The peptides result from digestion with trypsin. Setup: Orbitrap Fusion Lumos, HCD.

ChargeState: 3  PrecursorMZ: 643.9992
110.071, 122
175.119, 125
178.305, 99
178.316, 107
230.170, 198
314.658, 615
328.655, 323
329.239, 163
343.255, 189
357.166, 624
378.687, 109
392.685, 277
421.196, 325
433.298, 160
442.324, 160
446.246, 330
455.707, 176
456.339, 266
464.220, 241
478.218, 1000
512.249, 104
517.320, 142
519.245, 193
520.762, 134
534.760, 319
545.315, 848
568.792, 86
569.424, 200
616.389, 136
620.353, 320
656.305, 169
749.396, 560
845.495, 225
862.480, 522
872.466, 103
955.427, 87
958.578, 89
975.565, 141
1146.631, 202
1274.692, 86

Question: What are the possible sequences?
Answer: (+229.16)-EC(+57.02)HGAGNLLEFQGIR
Conf.: firm

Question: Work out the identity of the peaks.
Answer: 175.119 = y1+, 620.353 = y5+, 749.396 = y6+, 862.480 = y7+, 975.565 = y8+, 1146.631 = y10+, 1274.692 = y12+, 519.245 = b2+, 656.305 = b3+, 328.655 = b3++, 357.166 = b4++, 392.685 = b5++, 421.196 = b6++, 955.427 = b7+, 478.218 = b7++, 534.760 = b8++, 110.071 = imm(H), 230.170 = whole tag

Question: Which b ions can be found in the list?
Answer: b2, b3, b4, b5, b6, b7 and b8.